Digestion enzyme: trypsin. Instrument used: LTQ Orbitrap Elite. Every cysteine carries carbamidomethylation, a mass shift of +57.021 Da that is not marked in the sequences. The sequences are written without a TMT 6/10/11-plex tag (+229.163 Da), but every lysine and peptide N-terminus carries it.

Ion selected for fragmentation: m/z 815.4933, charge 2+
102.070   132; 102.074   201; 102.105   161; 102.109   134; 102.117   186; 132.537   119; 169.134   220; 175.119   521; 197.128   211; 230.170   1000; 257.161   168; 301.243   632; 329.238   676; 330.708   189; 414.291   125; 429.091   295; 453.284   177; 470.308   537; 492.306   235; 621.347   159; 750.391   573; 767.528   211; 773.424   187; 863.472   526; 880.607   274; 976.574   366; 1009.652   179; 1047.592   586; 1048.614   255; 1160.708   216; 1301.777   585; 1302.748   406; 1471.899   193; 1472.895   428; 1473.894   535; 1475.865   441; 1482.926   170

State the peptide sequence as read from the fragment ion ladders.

Precursor (2+) at m/z 815.4933: neutral mass 1628.972 Da.

The y ions, taken from the C-terminus, build up from water plus a proton (19.018):
y1 175.119: +156.101 = R
y? 470.308: +295.189 = an unassigned stretch
y? 767.528: +297.220 = an unassigned stretch
y? 880.607: +113.079 = L/I
y? 1009.652: +129.045 = E
Gap from the last y ion to MH+: 620.33 = an unassigned stretch

The b series is read from the N-terminus and starts from a proton (1.007):
b1 329.238: +328.231 = V with the terminal +229.16
b2 492.306: +163.068 = Y
b3 621.347: +129.041 = E
b4 750.391: +129.044 = E
b5 863.472: +113.081 = L/I
b6 976.574: +113.102 = L/I
b7 1047.592: +71.018 = A

b 1047.592 plus y 470.308 differs from the neutral mass plus two protons by 113.09 = L/I

Together the steps give VYEELLAL[295.189]R, with each open stretch written as its mass. Each L may be isoleucine.

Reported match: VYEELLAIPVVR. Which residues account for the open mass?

- PVV: calculated 295.190, observed 295.189
Whole peptide: calculated 1628.970 Da, measured 1628.972.

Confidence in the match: firm, 99%
Identified fragments: 169.134 (internal-PV-CO) | 175.119 (y1) | 197.128 (internal-PV) | 230.170 (intact tag) | 257.161 (y2-NH3) | 301.243 (a1) | 329.238 (b1) | 453.284 (y4-NH3) | 470.308 (y4) | 492.306 (b2) | 621.347 (b3) | 750.391 (b4) | 767.528 (y7) | 863.472 (b5) | 880.607 (y8) | 976.574 (b6) | 1009.652 (y9) | 1047.592 (b7)